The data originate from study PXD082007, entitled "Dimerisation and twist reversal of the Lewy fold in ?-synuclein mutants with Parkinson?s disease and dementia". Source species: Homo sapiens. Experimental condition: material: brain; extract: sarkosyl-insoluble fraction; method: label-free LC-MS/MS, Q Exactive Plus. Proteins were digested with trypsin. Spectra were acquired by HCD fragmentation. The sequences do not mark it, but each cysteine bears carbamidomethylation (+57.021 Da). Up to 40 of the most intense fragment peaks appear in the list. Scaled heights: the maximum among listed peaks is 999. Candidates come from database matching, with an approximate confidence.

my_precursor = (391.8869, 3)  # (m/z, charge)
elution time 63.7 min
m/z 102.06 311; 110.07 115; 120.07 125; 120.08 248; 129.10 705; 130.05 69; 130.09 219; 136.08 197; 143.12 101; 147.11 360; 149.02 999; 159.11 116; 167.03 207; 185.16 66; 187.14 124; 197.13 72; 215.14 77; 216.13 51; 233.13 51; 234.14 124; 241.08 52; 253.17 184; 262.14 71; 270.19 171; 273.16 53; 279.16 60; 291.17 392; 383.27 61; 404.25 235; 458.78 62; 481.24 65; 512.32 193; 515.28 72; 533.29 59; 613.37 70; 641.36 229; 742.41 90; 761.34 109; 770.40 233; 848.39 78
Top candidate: LRIEEELGSK - 99%
PTMs: none | Monoisotopic mass: 1172.6401 Da | Mass error: -1.0 ppm | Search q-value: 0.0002 | Neutral mass: 1172.639 Da | Termini: one end was not made by the enzyme
Ions assigned: 147.11 -> y1, 234.14 -> y2, 291.17 -> y3, 404.25 -> y4, 533.29 -> y5, 270.19 -> b2, 383.27 -> b3, 512.32 -> b4, 641.36 -> b5, 770.40 -> b6, 129.10 -> y1-18, 130.09 -> y1-17, 216.13 -> y2-18, 273.16 -> y3-18, 515.28 -> y5-18, 253.17 -> b2-17, 613.37 -> a5, 742.41 -> a6, 102.06 -> imm(E)